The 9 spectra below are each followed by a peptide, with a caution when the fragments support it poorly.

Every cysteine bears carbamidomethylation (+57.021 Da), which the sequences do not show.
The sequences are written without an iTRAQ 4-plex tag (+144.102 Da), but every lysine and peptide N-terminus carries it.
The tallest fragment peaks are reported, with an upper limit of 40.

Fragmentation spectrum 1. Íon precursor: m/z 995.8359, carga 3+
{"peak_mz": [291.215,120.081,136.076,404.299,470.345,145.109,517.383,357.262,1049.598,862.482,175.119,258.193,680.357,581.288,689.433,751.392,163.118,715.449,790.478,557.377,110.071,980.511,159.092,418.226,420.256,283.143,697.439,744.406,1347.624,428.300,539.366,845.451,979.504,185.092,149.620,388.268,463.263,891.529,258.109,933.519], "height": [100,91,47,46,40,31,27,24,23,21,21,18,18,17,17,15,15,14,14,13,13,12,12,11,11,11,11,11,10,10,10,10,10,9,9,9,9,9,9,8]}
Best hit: IVLSTGM(+15.99)ADDDSFFYLGTTTGDILK as its M+1 isotope (confidence 0.99)
Peak assignments: 120.081 [Imm-F], 136.076 [Imm-Y], 145.109 [cleaved tag], 258.193 [b1], 291.215 [y1], 357.262 [b2], 404.299 [y2], 470.345 [b3], 517.383 [y3], 539.366 [b4-H2O], 557.377 [b4], 689.433 [y5], 697.439 [b6-H2O], 715.449 [b6], 790.478 [y6], 845.451 [y14-NH3++], 862.482 [b7], 891.529 [y7], 933.519 [b8], 1049.598 [y9], 1347.624 [b12-H2O]

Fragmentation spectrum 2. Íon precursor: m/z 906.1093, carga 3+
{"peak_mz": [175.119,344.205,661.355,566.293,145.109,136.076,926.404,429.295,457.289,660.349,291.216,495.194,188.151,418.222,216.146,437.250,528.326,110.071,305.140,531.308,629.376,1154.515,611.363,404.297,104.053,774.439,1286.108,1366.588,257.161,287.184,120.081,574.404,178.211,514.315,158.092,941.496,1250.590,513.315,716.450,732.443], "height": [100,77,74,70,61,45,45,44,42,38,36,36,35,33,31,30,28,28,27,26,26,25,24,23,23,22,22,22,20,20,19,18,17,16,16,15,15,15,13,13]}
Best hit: AAGLATMISTMRPDIDNMDEYVR as its M+2 isotope (confidence 0.99)
Peak assignments: 104.053 [Imm-M], 136.076 [Imm-Y], 145.109 [cleaved tag], 158.092 [y1-NH3], 175.119 [y1], 188.151 [a1], 216.146 [b1], 257.161 [y2-NH3], 287.184 [b2], 344.205 [b3], 429.295 [a4], 437.250 [y3], 457.289 [b4], 528.326 [b5], 566.293 [y4], 611.363 [b6-H2O], 629.376 [b6], 926.404 [y7], 1154.515 [y9], 1366.588 [y11]

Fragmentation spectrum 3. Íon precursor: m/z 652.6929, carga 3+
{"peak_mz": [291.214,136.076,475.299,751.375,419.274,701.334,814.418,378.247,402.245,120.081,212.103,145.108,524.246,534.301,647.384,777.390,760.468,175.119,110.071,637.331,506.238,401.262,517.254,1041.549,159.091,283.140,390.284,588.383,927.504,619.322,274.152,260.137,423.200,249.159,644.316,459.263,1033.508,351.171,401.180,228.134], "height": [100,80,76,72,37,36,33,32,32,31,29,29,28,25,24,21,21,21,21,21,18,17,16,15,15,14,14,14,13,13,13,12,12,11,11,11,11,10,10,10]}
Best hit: QENQGILNYYIPSK as its M+1 isotope (confidence 0.90)
Peak assignments: 136.076 [Imm-Y], 145.108 [cleaved tag], 291.214 [y1], 378.247 [y2], 475.299 [y3], 588.383 [y4], 644.316 [b4], 701.334 [b5], 814.418 [b6], 927.504 [b7], 1041.549 [b8]

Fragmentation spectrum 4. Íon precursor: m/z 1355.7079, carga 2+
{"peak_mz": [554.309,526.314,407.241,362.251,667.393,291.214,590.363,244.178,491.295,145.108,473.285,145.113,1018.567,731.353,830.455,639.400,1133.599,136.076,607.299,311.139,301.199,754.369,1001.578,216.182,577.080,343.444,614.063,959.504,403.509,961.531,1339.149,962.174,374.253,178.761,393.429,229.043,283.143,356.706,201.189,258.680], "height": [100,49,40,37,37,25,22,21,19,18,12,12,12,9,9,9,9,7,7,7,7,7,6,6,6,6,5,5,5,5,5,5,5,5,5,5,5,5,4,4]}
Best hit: VYFIYEGYQGLVDGGSNIVEAK as its M+1 isotope (confidence 0.99)
Peak assignments: 136.076 [Imm-Y], 145.108 [cleaved tag], 216.182 [a1], 244.178 [b1], 283.143 [YF-CO internal], 291.214 [y1], 311.139 [YF internal], 362.251 [y2], 407.241 [b2], 473.285 [y3-H2O], 491.295 [y3], 526.314 [a3], 554.309 [b3], 590.363 [y4], 639.400 [a4], 667.393 [b4], 830.455 [b5], 959.504 [b6], 961.531 [y8], 1018.567 [y9], 1133.599 [y10]

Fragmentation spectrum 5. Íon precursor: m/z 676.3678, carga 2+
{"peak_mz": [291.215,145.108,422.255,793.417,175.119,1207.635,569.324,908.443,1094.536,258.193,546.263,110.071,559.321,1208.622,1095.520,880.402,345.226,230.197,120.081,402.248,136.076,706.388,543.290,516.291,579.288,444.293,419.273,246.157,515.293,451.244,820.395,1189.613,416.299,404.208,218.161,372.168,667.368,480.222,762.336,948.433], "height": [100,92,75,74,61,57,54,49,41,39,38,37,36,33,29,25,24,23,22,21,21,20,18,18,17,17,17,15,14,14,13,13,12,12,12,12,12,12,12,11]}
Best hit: LSVN(+0.98)SHFMK (confidence 0.99)
Peak assignments: 110.071 [Imm-H], 120.081 [Imm-F], 145.108 [cleaved tag], 230.197 [a1], 258.193 [b1], 291.215 [y1], 345.226 [b2], 372.168 [SHF internal], 416.299 [a3], 422.255 [y2], 444.293 [b3], 559.321 [b4], 569.324 [y3], 667.368 [p-H2O++], 706.388 [y4], 793.417 [y5], 908.443 [y6], 1094.536 [y8]

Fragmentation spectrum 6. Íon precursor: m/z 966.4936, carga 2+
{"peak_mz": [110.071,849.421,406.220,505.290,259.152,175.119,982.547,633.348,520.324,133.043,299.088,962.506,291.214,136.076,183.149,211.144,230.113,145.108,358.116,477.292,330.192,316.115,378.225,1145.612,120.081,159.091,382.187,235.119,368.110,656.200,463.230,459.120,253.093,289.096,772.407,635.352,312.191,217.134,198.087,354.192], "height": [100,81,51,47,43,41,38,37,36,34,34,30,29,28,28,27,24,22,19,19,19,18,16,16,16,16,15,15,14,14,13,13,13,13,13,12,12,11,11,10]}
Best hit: NFVQTDLPFHPLTQM (confidence 0.60)
Peak assignments: 110.071 [Imm-H], 120.081 [Imm-F], 145.108 [cleaved tag], 183.149 [LP-CO internal], 211.144 [LP internal], 230.113 [QT internal], 235.119 [HP internal], 259.152 [b1], 312.191 [PLT internal], 378.225 [a2], 382.187 [PFH internal], 406.220 [b2], 477.292 [a3], 505.290 [b3], 633.348 [b4], 849.421 [b6], 962.506 [b7]

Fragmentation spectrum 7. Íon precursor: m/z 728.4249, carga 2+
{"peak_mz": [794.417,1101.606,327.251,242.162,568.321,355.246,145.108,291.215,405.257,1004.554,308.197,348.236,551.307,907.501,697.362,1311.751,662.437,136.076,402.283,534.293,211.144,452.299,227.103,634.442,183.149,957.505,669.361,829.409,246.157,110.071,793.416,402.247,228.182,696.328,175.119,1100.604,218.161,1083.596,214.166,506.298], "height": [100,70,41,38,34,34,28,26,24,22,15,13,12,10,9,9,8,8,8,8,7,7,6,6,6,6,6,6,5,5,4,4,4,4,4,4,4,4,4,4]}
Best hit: PLPPLPEYGGK (confidence 0.99)
Peak assignments: 136.076 [Imm-Y], 145.108 [cleaved tag], 183.149 [LP-CO internal], 211.144 [LP internal], 214.166 [a1], 227.103 [PE internal], 242.162 [b1], 291.215 [y1], 308.197 [LPP internal], 327.251 [a2], 348.236 [y2], 355.246 [b2], 405.257 [y3], 452.299 [b3], 534.293 [PPLPE internal], 551.307 [y9++], 568.321 [y4], 634.442 [a5], 662.437 [b5], 697.362 [y5], 794.417 [y6], 907.501 [y7], 1004.554 [y8], 1083.596 [y9-H2O], 1101.606 [y9]

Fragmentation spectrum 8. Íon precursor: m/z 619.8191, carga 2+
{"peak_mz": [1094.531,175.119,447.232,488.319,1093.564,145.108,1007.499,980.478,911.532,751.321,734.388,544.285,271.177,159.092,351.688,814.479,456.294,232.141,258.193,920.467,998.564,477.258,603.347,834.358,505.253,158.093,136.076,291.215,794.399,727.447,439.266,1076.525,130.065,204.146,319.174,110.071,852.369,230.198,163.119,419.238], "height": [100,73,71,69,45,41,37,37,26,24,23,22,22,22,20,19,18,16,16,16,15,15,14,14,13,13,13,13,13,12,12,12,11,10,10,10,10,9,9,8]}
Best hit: SSWMDTVIR (confidence 0.99)
Peak assignments: 145.108 [cleaved tag], 158.093 [y1-NH3], 159.092 [Imm-W], 175.119 [y1], 204.146 [a1], 232.141 [b1], 271.177 [y2-NH3], 319.174 [b2], 477.258 [a3], 488.319 [y4], 505.253 [b3], 603.347 [y5], 734.388 [y6], 751.321 [b5], 834.358 [b6-H2O], 852.369 [b6], 920.467 [y7], 1007.499 [y8]

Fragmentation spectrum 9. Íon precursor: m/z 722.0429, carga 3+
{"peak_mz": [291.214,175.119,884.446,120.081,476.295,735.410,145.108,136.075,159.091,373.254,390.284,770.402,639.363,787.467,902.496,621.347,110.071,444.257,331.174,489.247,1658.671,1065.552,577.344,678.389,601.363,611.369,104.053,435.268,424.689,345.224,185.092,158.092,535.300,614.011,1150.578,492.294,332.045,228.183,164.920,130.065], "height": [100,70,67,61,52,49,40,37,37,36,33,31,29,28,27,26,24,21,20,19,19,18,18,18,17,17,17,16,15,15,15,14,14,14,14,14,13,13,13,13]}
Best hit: FLSFMNLTCAVGTTGQK as its M+1 isotope (confidence 0.99)
Peak assignments: 104.053 [Imm-M], 120.081 [Imm-F], 145.108 [cleaved tag], 291.214 [y1], 444.257 [y8-H2O++], 476.295 [y3], 492.294 [b3], 577.344 [y4], 611.369 [a4], 621.347 [b4-H2O], 639.363 [b4], 678.389 [y5], 735.410 [y6], 770.402 [b5], 884.446 [b6], 1065.552 [y9]

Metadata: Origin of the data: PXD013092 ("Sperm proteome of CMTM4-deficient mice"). The sample comes from Mus musculus. Experimental condition: material: sperm; itraq mix: Cmtm4 knockout and wild type. Digestion: trypsin. These spectra were measured on Q Exactive.